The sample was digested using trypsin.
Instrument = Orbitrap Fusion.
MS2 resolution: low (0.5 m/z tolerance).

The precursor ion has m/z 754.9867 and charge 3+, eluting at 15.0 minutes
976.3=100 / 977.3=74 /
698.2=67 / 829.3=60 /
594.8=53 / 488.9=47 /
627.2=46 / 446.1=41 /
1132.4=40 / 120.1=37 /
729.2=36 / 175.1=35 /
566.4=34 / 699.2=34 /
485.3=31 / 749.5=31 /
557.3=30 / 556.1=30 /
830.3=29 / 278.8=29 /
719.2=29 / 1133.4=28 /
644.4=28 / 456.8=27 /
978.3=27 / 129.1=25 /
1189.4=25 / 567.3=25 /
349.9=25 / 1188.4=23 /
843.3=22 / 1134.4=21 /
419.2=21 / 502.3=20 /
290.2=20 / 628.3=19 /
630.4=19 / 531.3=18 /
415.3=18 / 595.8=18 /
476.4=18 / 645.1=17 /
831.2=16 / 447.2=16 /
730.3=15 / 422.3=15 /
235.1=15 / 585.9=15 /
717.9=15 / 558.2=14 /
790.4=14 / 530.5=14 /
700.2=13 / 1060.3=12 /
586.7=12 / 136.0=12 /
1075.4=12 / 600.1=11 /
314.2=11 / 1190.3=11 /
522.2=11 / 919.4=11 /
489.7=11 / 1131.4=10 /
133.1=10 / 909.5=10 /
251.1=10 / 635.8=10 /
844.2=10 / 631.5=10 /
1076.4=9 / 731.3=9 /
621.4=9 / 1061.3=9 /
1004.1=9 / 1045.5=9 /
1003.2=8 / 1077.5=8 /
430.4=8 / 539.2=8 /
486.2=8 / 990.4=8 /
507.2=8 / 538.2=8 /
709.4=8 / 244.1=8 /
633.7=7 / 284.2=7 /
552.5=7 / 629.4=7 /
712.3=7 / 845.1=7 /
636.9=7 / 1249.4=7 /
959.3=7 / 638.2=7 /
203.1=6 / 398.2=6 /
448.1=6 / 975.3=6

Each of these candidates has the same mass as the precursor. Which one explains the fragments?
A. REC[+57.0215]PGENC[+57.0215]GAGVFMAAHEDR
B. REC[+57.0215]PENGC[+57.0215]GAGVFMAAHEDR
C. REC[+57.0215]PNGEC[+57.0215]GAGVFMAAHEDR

Answer: A
b and y ions matched in the spectrum: 33 for A, 31 for B and 31 for C.

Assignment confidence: 99%
Fragment matches:
976.3	y8
977.3	y8 isotope
698.2	y6
829.3	y7
594.8	b11²⁺
488.9	y8²⁺
627.2	y5
446.1	b3
1132.4	y10
120.1	Imm-F
729.2	b6
175.1	y1
566.4	b10²⁺
699.2	y6 isotope
557.3	b10-H2O²⁺
556.1	y4
830.3	y7 isotope
1133.4	y10 isotope
644.4	b12²⁺
129.1	a1
1188.4	b11
843.3	b7
419.2	y3
502.3	b8²⁺
290.2	y2
628.3	y5 isotope
447.2	b3 isotope
730.3	b6 isotope
422.3	b7²⁺
585.9	b11-H2O²⁺
717.9	b13²⁺
1060.3	b9
1075.4	y9
600.1	b5
314.2	y5²⁺
1131.4	b10
909.5	y17²⁺
844.2	b7 isotope
1076.4	y9 isotope
1061.3	b9 isotope
1003.2	b8
539.2	y4-NH3
712.3	b6-NH3
959.3	y8-NH3
975.3	a8